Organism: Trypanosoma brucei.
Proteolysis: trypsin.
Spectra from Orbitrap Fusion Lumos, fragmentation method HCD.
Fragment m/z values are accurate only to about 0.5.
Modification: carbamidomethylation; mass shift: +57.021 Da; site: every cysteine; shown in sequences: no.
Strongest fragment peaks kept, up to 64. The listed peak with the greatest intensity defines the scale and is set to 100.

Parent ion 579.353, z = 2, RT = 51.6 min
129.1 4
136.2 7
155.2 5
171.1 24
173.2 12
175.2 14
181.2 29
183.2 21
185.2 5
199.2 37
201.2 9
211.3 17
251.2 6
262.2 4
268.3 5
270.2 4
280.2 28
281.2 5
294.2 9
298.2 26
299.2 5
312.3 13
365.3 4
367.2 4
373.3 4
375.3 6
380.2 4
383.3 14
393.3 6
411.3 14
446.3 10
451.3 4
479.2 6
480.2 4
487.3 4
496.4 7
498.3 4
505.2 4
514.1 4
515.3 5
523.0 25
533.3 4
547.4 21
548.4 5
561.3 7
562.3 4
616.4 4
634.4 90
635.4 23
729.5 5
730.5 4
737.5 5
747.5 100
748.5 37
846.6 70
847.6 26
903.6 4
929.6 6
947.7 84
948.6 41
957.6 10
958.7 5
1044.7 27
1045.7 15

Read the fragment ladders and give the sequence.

Given a precursor m/z of 579.353 and a charge of 2+, the neutral mass equals 1156.691 Da.

y series read C-terminus first; origin at water plus a proton (19.018):
y1 175.2: +156.2 = R
y2 262.2: +87.0 = S
y3 375.3: +113.1 = L/I
y4 446.3: +71.0 = A
y5 547.4: +101.1 = T
y6 634.4: +87.0 = S
y7 747.5: +113.1 = L/I
y8 846.6: +99.1 = V
y9 947.7: +101.1 = T
y10 1044.7: +97.0 = P
Going from the last y ion to the whole peptide (MH+): 113.0 = L/I

b series | from N-terminus | start H+ (1.007):
b2 211.3: +210.3 = a gap, perhaps L/I + P
b3 312.3: +101.0 = T
b4 411.3: +99.0 = V

This spectrum was matched to IPTVLSTALSR, which has a computed mass of 1156.682 Da. The steps do not tell L from I, so the letters chosen there are not shown by the ladders.

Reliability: high, 99%
Ion assignments: 175.2 (y1 +R), 262.2 (y2 +S), 375.3 (y3 +L), 446.3 (y4 +A), 547.4 (y5 +T), 634.4 (y6 +S), 747.5 (y7 +L), 846.6 (y8 +V), 947.7 (y9 +T), 1044.7 (y10 +P), 523.0 (y10^2), 211.3 (b2 +IP), 312.3 (b3 +T), 411.3 (b4 +V), 616.4 (y6-H2O), 729.5 (y7-H2O), 929.6 (y9-H2O), 294.2 (b3-H2O), 393.3 (b4-H2O), 183.2 (a2), 383.3 (a4), 548.4 (y5+i), 635.4 (y6+i), 748.5 (y7+i), 847.6 (y8+i), 948.6 (y9+i), 1045.7 (y10+i)